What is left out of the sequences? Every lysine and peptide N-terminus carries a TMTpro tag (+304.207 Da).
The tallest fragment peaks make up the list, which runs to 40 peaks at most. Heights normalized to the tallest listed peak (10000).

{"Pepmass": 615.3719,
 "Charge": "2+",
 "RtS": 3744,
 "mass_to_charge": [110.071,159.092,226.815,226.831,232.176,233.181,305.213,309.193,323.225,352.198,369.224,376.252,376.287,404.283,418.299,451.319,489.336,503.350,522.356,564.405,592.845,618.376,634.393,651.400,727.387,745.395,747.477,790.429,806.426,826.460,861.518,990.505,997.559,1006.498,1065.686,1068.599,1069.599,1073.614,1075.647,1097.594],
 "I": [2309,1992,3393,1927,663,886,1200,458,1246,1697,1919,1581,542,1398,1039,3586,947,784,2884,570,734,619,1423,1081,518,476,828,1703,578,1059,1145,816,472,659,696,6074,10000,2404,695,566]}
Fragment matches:
- 369.224: y3
- 727.387: y6
- 826.460: y7
- 404.283: b1
- 503.350: b2
- 634.393: b3
- 747.477: b4
- 861.518: b5
- 352.198: y3-NH3
- 376.287: a1
- 305.213: whole tag
Possible sequences:
- VVMLNPPR	99%
Modifications: only the fixed ones
Elemental formula: C49[13C]7H97N13[15N]2O13S
Mass error: +0.5 ppm
Intensity explained: 20%
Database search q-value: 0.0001
Precursor neutral mass: 1228.729 Da
Residues whose order the peaks leave open: P6-R8

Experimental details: The sample was digested using trypsin. The mass spectrometer used for acquisition was Orbitrap Fusion Lumos.